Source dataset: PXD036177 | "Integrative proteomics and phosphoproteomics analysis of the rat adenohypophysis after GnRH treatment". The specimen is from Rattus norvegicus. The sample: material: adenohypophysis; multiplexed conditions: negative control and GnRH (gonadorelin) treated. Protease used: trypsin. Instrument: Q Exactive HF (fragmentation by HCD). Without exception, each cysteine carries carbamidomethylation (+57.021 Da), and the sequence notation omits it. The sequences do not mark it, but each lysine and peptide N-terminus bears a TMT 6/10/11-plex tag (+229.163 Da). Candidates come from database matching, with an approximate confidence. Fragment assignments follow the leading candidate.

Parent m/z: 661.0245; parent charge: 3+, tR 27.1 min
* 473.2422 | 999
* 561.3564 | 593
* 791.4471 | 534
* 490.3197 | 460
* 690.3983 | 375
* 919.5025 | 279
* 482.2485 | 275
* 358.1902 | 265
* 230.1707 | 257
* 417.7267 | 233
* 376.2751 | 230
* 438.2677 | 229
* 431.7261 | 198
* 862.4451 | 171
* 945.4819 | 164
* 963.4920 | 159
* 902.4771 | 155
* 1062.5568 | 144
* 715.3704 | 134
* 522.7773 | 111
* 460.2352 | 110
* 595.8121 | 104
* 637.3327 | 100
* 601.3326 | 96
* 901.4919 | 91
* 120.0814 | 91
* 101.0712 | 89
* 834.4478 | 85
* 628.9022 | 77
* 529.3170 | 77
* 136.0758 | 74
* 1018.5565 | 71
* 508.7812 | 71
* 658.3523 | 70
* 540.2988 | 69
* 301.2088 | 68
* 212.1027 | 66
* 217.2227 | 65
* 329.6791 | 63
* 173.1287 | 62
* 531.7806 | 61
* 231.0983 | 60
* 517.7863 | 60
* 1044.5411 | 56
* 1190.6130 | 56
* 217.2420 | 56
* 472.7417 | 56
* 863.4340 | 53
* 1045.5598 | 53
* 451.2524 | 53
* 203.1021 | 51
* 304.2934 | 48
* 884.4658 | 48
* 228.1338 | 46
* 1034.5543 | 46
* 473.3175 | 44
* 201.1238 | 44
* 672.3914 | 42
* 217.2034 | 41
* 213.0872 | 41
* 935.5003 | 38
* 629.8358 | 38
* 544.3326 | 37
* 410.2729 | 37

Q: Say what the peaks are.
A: 376.2751 (y1), 490.3197 (y2), 561.3564 (y3), 690.3983 (y4), 791.4471 (y5), 919.5025 (y6), 301.2088 (b1), 438.2677 (b2), 601.3326 (b3), 658.3523 (b4), 329.6791 (b4++), 715.3704 (b5), 358.1902 (b5++), 862.4451 (b6), 431.7261 (b6++), 963.4920 (b7), 482.2485 (b7++), 1062.5568 (b8), 531.7806 (b8++), 1190.6130 (b9), 595.8121 (b9++), 544.3326 (y3-NH3), 672.3914 (y4-H2O), 901.4919 (y6-H2O), 902.4771 (y6-NH3), 451.2524 (y6-H2O++), 945.4819 (b7-H2O), 473.2422 (b7-H2O++), 1044.5411 (b8-H2O), 522.7773 (b8-H2O++), 637.3327 (b10-H2O++), 410.2729 (a2), 834.4478 (a6), 935.5003 (a7), 173.1287 (int TV-CO), 201.1238 (int TV), 203.1021 (int TE-CO), 213.0872 (int TE-H2O), 228.1338 (int VQ), 231.0983 (int TE), 101.0712 (Imm-Q), 120.0814 (Imm-F), 136.0758 (Imm-Y), 230.1707 (cleaved tag)

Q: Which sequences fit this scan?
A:
  AHYGGFTVQTEANK 0.99

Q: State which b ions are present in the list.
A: b1, b2, b3, b4, b5, b6, b7, b8 and b9.

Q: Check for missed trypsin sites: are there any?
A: No missed cleavages.

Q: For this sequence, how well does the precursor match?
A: The deviation from the calculated m/z of 661.0230 is +2.3 ppm.

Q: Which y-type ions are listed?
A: y1, y2, y3, y4, y5 and y6.